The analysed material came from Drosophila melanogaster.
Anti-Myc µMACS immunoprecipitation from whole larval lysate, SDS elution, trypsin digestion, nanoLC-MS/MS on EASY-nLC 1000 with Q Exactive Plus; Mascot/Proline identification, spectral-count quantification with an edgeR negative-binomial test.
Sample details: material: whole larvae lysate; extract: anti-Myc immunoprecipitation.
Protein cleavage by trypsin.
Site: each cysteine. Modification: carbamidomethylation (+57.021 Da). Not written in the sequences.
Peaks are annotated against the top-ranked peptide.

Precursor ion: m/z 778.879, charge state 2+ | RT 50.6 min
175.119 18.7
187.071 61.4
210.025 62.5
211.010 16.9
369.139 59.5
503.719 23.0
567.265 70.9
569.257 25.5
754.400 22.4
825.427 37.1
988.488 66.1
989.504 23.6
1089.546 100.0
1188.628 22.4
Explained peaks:
y1	175.12
y6	754.40
y7	825.43
y8	988.49
y9	1089.55
y10	1188.63
b4	369.14
b6	569.26
internal-GE	187.07
Ranked matches:
  [Gln->pyro-Glu]-QAGEVTYADAHKQR (prob. 90%)
Modifications: cyclisation to pyroglutamate on the N-terminus | Formula: C66H101N21O23 | Calculated monoisotopic mass: 1555.7379 Da | Share of listed intensity explained: 68% | Bond coverage: 6 of 13 | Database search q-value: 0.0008 | Protein's organism: Drosophila melanogaster | Order not fixed by the main ion series: Q1-E4, D9-Q13